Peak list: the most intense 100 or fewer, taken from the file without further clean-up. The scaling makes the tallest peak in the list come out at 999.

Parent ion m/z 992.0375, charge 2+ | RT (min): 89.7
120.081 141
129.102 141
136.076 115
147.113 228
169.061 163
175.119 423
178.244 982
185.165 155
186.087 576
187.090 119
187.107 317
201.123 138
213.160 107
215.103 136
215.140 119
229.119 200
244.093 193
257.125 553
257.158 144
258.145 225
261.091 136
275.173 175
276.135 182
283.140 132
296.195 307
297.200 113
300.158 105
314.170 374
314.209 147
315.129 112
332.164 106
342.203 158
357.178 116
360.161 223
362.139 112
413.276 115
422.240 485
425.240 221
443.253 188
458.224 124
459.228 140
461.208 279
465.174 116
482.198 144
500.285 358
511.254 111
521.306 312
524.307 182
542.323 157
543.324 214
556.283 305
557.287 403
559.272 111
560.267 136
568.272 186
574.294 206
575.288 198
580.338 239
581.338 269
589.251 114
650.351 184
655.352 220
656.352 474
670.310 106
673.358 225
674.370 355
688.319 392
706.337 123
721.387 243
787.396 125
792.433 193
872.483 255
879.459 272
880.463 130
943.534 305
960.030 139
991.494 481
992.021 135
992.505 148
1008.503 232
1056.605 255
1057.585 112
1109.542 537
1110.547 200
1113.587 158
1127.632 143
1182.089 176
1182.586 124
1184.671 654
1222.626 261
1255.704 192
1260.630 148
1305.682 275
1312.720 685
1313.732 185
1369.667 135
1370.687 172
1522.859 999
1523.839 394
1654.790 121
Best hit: VDVM[Oxidation]PLGAGALAGTTLPIDR, probability 99%
Precursor mass error: +4.9 ppm; Share of listed intensity explained: 25%; Backbone bonds with an ion: 13 of 19; Observed mass: 1982.060 Da
Labelled peaks:
  175.119 y1
  187.107 a2
  215.103 b2
  314.170 b3
  362.139 internal-DVM[Oxidation]
  461.208 b4
  500.285 y4
  872.483 y8
  943.534 y9
  960.030 precursor-CH4SO²⁺
  1056.605 y10
  1127.632 y11
  1184.671 y12
  1255.704 y13
  1312.720 y14
  1313.732 y14 13C
  1370.687 b15
  1522.859 y16
Likely interfering peptide: GQAAGDLM[Oxidation]ITESAAEVFQK, charge 2, m/z 991.49; its peaks: y1 147.113, b2 186.087, b3 257.125, y2 275.173, y3 422.240, y4 521.306, y5 650.351, y6 721.387, y8 879.459, y9 1008.503, y10 1109.542, y11 1222.626, y12 1369.667, y15 1654.790

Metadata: Species sampled: Moorella thermoacetica ATCC 39073. Peptides were generated by digestion with trypsin. The spectra come from Orbitrap Fusion Lumos, and fragmentation was by HCD.